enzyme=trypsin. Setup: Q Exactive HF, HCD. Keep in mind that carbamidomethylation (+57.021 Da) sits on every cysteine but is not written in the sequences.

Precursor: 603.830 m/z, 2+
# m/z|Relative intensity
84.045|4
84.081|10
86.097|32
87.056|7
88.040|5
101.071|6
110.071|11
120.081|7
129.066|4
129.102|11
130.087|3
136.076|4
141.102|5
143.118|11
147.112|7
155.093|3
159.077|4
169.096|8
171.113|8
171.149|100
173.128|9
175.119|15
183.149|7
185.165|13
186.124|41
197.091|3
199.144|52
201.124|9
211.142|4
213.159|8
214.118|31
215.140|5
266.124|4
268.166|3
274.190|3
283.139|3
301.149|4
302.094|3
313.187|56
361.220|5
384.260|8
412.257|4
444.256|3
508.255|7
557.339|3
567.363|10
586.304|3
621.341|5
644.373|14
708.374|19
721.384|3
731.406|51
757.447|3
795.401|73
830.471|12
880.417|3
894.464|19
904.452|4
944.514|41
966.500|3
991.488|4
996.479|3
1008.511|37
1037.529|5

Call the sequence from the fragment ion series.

Precursor at m/z 603.830 and 2+, hence neutral mass 1205.645 Da.

The y series goes from the C-terminus, and its starting value is water plus a proton (19.018):
y1 175.119: +156.101 = R
y2 274.190: +99.071 = V
y3 361.220: +87.030 = S
y4 508.255: +147.035 = M(+15.99)
y5 621.341: +113.086 = L/I
y6 708.374: +87.033 = S
y7 795.401: +87.027 = S
y8 894.464: +99.063 = V
y9 1008.511: +114.047 = N
The last y ion falls 198.14 short of MH+, which corresponds to perhaps V + V

b ladder from the N-terminus, baseline proton = 1.007:
b2 199.144: +198.137 = perhaps V + V
b3 313.187: +114.043 = N
b4 412.257: +99.070 = V

From these steps alone: {198.137}NVSSLM[+15.9949]SVR. I and L are not distinguished.

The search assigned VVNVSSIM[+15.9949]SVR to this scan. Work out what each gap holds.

198.137 Da is VV, whose residues add up to 198.137.
Whole peptide: calculated 1205.644 Da, measured 1205.645.

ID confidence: confident, 99%
Annotated peaks:
86.097,L/I immonium
87.056,N immonium
171.149,a2
173.128,internal SI-CO
175.119,y1
186.124,internal VN-CO
199.144,b2
201.124,internal SI
214.118,internal VN
274.190,y2
283.139,internal NVS-H2O
301.149,internal NVS
313.187,b3
361.220,y3
384.260,a4
412.257,b4
444.256,y4-CH4SO
508.255,y4
557.339,y5-CH4SO
621.341,y5
644.373,y6-CH4SO
708.374,y6
731.406,y7-CH4SO
795.401,y7
830.471,y8-CH4SO
894.464,y8
944.514,y9-CH4SO
991.488,y9-NH3
1008.511,y9